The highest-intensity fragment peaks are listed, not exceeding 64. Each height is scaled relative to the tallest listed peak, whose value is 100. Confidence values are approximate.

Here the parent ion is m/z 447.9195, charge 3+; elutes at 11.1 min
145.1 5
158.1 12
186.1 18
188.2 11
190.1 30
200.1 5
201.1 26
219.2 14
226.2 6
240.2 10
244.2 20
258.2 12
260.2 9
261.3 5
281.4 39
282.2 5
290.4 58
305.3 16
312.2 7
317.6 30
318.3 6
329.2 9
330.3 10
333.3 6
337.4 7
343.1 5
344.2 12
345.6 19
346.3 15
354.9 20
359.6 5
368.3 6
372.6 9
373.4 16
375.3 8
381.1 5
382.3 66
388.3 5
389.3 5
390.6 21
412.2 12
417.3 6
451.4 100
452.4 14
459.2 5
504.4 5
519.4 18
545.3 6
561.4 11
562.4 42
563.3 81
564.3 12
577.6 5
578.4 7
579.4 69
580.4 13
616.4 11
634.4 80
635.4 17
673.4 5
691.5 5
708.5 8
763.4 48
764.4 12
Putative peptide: [iTRAQ8plex]-AEEEAGK[iTRAQ8plex]
Conf.: more likely than not, 70%
Observed mass: 1340.737 Da
Identified fragments:
226.2: y1++
290.4: y3++
354.9: y4++
373.4: b4-H2O++
382.3: b4++
451.4: y1+
452.4: y1+ 13C
561.4: y3-H2O+
579.4: y3+
580.4: y3+ 13C
616.4: b3-H2O+
634.4: b3+
635.4: b3+ 13C
708.5: y4+
763.4: b4+
764.4: b4+ 13C

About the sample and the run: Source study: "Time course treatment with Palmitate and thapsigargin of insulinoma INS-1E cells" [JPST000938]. The material is from Rattus rattus. Sample details: material: INS-1E insulinoma cells; strain: INS-1E. Cleavage enzyme: trypsin. Instrument and fragmentation method: LTQ Orbitrap Velos, CID. Fragment masses are of low resolution, good to about 0.5 m/z.